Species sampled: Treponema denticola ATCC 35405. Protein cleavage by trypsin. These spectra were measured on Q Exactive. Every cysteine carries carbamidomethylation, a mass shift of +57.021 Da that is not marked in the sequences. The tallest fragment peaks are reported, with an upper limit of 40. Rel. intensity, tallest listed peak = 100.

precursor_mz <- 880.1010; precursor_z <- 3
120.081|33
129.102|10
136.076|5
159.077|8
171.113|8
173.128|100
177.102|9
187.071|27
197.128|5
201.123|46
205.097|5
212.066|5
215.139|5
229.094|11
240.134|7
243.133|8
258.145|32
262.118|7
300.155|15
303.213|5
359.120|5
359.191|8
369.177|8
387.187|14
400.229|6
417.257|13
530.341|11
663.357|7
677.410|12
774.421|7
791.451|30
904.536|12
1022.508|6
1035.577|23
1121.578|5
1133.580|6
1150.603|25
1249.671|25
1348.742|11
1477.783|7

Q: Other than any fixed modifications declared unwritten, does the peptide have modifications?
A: None.

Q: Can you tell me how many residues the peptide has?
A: A total of 23 residues.

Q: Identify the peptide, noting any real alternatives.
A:
  SLGELGFNNNDEVVDMINFINRK (99%)

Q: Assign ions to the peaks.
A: {"a2+": 173.128, "b2+": 201.123, "F immonium": 120.081, "b3+": 258.145, "y6+": 791.451, "internal-GE": 187.071, "y9+": 1150.603, "y10+": 1249.671, "y8+": 1035.577, "internal-LGE": 300.155, "b4+": 387.187, "y3+": 417.257, "y7+": 904.536, "y5+": 677.410, "y4+": 530.341, "y11+": 1348.742, "internal-NN": 229.094, "y1-H2O+": 129.102, "internal-GF-CO": 177.102, "internal-EL": 243.133, "a4+": 359.191, "internal-LG": 171.113, "b4-H2O+": 369.177, "internal-GE-CO": 159.077, "y6-NH3+": 774.421, "internal-FN": 262.118, "b3-H2O+": 240.134, "y12+": 1477.783, "y9-NH3+": 1133.580, "y3-NH3+": 400.229, "internal-NDE": 359.120, "internal-GF": 205.097, "internal-EL-CO": 215.139, "y2+": 303.213}

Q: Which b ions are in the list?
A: b2, b3 and b4.

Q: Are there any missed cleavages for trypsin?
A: 1, located after R22.

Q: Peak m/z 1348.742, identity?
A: m/z 1348.742 is assigned as y11+, that is, the last 11 residues (VVDMINFINRK), charge 1+.